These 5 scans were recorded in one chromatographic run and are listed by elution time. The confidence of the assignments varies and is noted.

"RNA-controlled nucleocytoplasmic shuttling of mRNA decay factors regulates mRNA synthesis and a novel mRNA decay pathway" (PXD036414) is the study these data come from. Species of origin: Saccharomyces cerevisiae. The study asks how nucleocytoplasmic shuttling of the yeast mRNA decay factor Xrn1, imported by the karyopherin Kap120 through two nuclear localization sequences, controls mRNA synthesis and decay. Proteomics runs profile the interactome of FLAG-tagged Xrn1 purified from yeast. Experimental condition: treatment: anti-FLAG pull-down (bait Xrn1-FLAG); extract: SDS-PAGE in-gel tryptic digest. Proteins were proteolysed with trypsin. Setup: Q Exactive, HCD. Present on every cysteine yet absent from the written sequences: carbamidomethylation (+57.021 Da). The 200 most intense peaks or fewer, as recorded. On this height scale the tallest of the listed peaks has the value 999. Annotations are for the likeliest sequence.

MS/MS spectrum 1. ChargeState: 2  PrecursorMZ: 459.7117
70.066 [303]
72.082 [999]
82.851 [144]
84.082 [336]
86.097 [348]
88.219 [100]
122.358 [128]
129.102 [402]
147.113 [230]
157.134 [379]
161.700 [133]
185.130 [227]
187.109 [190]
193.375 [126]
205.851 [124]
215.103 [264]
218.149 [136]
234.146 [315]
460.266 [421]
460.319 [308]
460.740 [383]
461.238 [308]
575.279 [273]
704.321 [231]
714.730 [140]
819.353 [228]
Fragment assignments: 72.08 = Imm-V; 84.08 = Imm-K-NH3; 129.10 = y1-H2O; 147.11 = y1; 187.11 = a2; 215.10 = b2; 575.28 = y6; 704.32 = y7; 819.35 = y8
Proposed peptide: VDEGGAQDK (confident, 99%)
Intensity explained: 44%

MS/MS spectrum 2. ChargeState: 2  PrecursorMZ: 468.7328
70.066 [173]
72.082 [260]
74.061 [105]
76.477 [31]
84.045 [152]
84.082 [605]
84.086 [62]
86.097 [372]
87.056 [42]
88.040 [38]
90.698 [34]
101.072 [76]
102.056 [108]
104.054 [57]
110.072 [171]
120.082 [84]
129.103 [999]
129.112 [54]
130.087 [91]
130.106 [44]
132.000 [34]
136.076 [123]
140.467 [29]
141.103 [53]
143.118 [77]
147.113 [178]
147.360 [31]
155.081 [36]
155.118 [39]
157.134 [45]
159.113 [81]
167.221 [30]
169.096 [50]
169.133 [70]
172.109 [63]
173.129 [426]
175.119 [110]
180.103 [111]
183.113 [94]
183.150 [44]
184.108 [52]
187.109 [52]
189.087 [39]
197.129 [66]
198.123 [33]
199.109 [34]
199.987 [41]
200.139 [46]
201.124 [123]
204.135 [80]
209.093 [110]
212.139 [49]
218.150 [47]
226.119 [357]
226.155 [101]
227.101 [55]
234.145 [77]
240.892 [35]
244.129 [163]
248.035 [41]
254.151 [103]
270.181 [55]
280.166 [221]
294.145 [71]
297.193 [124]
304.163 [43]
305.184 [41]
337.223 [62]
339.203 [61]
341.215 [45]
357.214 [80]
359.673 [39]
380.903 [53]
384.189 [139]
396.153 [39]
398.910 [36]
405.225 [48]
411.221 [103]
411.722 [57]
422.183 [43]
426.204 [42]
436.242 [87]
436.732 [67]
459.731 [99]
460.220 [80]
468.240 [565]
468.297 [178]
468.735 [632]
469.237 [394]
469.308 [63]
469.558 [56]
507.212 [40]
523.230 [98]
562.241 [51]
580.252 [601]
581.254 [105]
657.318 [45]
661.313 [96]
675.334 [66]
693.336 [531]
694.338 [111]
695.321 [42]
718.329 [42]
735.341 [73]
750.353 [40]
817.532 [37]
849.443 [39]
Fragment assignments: 74.06 = Imm-T; 84.08 = Imm-K-NH3; 86.10 = Imm-L/I; 88.04 = a1; 129.11 = Imm-R; 175.12 = y1; 199.11 = b4-NH3^2; 226.12 = b2-H2O; 227.10 = b2-NH3; 244.13 = b2; 339.20 = b3-H2O; 357.21 = b3; 411.22 = y7^2; 411.72 = y7^2 13C; 422.18 = y3; 459.73 = precursor-H2O^2; 460.22 = precursor-NH3^2; 468.74 = precursor^2; 469.24 = precursor^2 13C; 523.23 = y4; 562.24 = y5-H2O; 580.25 = y5; 581.25 = y5 13C; 693.34 = y6; 694.34 = y6 13C
Proposed peptide: DKLGTCSR (confident, 99%)
Intensity explained: 39%

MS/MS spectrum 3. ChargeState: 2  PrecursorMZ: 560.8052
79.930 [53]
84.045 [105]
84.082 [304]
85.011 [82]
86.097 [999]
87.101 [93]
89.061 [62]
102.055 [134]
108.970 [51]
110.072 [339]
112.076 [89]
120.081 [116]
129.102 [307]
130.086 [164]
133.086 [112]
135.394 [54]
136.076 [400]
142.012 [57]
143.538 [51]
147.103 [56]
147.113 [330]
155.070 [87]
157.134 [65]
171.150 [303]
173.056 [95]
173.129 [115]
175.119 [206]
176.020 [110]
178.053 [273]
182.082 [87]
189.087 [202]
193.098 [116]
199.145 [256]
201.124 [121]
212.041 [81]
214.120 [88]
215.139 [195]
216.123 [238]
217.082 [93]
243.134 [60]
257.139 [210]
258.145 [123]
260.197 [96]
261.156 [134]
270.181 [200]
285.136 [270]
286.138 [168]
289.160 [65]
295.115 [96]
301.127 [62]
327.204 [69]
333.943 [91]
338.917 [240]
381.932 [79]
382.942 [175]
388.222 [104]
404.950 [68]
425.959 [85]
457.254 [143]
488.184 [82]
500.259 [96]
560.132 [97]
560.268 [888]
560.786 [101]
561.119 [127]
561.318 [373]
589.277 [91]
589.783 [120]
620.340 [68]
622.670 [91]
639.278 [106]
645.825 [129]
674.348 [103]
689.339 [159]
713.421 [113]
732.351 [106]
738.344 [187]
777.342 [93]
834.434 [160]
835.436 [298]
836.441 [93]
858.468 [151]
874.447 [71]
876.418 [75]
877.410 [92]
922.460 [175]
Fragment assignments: 84.05 = Imm-E-H2O; 86.10 = Imm-L/I; 87.10 = Imm-L/I 13C; 102.06 = Imm-E; 171.15 = a2; 175.12 = y1; 199.15 = b2; 270.18 = b3; 639.28 = y5; 674.35 = y6-CH4SO; 738.34 = y6; 858.47 = y8-CH4SO; 922.46 = y8
Proposed peptide: VVAIVESTM(+15.99)R (likely, 65%) or none of these (unlikely, 35%)

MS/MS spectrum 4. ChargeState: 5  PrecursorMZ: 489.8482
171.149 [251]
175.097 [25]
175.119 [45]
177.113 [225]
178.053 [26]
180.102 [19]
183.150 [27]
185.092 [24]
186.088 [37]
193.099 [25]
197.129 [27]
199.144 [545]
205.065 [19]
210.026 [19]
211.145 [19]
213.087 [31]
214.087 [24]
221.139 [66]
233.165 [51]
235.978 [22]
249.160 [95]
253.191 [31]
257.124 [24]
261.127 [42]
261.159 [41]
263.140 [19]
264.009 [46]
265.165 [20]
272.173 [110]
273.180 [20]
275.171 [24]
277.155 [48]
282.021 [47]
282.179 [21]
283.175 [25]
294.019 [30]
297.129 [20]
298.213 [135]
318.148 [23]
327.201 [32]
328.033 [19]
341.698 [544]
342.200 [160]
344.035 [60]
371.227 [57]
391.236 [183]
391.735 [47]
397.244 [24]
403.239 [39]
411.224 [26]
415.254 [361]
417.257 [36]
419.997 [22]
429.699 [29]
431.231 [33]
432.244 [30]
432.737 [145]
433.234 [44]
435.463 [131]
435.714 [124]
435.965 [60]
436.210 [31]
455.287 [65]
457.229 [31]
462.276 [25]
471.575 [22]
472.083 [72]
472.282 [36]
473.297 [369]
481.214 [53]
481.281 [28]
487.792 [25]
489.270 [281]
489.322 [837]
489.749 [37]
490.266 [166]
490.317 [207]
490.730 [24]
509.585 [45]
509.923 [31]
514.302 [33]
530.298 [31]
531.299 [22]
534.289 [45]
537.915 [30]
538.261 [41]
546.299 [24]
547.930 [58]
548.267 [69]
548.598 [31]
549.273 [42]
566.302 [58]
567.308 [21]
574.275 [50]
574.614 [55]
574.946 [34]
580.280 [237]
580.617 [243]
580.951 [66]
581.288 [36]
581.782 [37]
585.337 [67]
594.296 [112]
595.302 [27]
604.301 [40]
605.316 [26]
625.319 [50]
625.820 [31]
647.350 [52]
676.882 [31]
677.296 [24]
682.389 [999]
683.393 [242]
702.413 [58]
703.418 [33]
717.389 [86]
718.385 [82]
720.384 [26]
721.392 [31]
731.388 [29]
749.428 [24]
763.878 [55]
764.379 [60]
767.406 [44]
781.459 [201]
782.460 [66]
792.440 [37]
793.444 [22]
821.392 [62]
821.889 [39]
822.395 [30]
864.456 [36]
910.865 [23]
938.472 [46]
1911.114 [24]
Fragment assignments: 197.13 = b2-CH4SO; 261.13 = b2; 318.15 = b3; 403.24 = a4; 417.26 = y3; 431.23 = b4; 471.58 = y12^3; 509.59 = y14^3; 509.92 = y14^3 13C; 530.30 = b5-CH4SO; 531.30 = b5-CH4SO 13C; 538.26 = y9^2; 546.30 = y4; 547.93 = y15^3; 548.27 = y15^3 13C; 548.60 = y15^3 13C2; 566.30 = a5; 567.31 = a5 13C; 580.28 = y16^3; 580.62 = y16^3 13C; 580.95 = y16^3 13C2; 581.29 = y16^3 13C3; 581.78 = y10^2; 594.30 = b5; 595.30 = b5 13C; 647.35 = y5; 763.88 = y14^2; 764.38 = y14^2 13C; 821.39 = y15^2; 821.89 = y15^2 13C; 822.40 = y15^2 13C2; 938.47 = y8
Proposed peptide: LM(+15.99)GLYLPDGGHLSHGYATENRK (probable, 90%)
Intensity explained: 16%
Probable second peptide in the scan: VVVPALEPR [z=2] - 175.12 = y1; 199.14 = b2; 272.17 = y2; 298.21 = b3; 514.30 = y4; 585.34 = y5; 682.39 = y6; 781.46 = y7

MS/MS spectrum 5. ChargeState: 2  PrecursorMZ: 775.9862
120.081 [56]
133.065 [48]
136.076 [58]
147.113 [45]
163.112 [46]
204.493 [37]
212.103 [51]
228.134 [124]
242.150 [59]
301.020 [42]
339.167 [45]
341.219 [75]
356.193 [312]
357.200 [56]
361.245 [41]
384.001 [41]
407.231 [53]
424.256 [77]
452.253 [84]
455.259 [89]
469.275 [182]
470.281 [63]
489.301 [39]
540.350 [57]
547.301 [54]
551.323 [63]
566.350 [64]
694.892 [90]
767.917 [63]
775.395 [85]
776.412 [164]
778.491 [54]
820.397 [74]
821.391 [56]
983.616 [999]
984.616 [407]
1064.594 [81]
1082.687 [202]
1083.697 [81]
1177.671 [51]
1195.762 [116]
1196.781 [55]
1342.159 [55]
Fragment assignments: 147.11 = y1; 228.13 = b2; 242.15 = internal QL; 339.17 = b3-NH3; 341.22 = internal QLV; 356.19 = b3; 357.20 = b3 13C; 452.25 = b4-NH3; 455.26 = internal NQLV; 469.28 = b4; 470.28 = b4 13C; 547.30 = y5; 551.32 = b5-NH3; 778.49 = b7; 983.62 = y9; 984.62 = y9 13C; 1082.69 = y10; 1083.70 = y10 13C; 1195.76 = y11
Proposed peptide: LNQLVPILLEISAK (probable, 90%)
Intensity explained: 68%